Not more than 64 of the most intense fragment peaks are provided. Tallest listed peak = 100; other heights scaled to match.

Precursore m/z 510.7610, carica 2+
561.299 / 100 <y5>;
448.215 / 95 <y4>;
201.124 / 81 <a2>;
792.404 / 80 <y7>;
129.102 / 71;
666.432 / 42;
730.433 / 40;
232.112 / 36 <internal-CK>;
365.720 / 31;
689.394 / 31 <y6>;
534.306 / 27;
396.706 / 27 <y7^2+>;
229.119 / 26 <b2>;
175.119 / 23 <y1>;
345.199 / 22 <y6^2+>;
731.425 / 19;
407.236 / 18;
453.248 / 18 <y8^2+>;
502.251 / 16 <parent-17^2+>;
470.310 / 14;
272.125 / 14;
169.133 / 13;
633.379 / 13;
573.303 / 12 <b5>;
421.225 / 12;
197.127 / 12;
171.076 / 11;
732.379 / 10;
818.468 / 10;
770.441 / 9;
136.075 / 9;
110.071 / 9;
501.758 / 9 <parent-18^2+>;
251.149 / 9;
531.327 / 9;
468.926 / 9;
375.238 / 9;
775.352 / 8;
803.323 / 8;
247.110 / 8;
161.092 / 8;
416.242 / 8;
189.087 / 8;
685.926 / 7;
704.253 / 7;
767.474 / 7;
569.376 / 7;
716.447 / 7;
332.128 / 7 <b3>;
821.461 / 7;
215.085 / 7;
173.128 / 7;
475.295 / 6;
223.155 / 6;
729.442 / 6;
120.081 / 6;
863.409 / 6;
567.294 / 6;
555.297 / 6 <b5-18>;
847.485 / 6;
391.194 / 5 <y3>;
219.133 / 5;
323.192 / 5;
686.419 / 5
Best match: DLCKIGSER
Estimated confidence: confident
Alternatives: none
Modifications: none
Elemental formula: C41H73N13O15S
Bond coverage: 7 of 8
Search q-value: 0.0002
Source protein: DNA-binding protein Ikaros (IKZF1, Q13422)
Species: Homo sapiens
Precursor neutral mass: 1019.507 Da
Stretches of unproven order: S7-E8

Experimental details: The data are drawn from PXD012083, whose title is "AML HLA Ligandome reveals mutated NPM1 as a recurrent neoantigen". Species of origin: Homo sapiens. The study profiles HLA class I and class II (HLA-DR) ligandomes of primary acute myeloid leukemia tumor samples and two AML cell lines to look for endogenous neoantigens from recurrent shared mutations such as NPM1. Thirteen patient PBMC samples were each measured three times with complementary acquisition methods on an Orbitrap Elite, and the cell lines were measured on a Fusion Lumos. Sample details: clinical group: acute myeloid leukemia; extract: HLA-bound peptides (immunoprecipitation). Which protease was used? None; the peptides were measured undigested. Fragmentation was done with HCD.